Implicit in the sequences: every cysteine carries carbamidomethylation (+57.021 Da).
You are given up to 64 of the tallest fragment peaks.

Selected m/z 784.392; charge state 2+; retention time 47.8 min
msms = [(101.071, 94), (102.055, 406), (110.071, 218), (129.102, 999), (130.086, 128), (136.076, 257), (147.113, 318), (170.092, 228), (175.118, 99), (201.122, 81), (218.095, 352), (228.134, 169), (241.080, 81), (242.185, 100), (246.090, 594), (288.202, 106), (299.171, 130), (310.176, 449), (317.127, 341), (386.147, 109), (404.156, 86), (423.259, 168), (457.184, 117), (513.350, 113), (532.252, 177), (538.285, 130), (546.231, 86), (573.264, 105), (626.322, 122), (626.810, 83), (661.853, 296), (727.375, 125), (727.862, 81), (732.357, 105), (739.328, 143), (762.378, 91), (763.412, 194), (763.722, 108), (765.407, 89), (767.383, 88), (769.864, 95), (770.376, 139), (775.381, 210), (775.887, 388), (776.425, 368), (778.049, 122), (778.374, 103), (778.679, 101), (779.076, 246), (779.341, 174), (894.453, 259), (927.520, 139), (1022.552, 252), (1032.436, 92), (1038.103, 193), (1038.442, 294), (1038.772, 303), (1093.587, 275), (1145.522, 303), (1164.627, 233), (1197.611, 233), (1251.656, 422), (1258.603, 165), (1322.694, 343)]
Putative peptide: NMASAAKEQVDIYK
How sure: high
Other contenders: -
Modifications: none; Chemical formula: C67H110N18O23S; Monoisotopic mass: 1566.7712 Da; Stretches of unproven order: Q9-V10
Fragment annotation: 101.071: imm(Q), 102.055: imm(E), 129.102: y1-H2O, 130.086: y1-NH3, 136.076: imm(Y), 147.113: y1, 218.095: a2, 228.134: internal QV, 246.090: b2, 310.176: y2, 317.127: b3, 386.147: b4-H2O, 404.156: b4, 423.259: y3, 457.184: b5-H2O, 538.285: y4, 546.231: b6, 573.264: b11^2, 661.853: y12^2, 727.375: y13^2, 765.407: y6, 775.381: p-H2O^2, 775.887: p-NH3^2, 894.453: y7, 1022.552: y8, 1093.587: y9, 1145.522: b11, 1164.627: y10, 1251.656: y11, 1258.603: b12, 1322.694: y12

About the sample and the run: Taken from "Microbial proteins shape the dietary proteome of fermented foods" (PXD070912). Sample details: material: tempeh; extract: SDS lysate, S-Trap tryptic peptides. Digestion was done with trypsin. Fragmentation was carried out by HCD, with Orbitrap Exploris 480 as the instrument.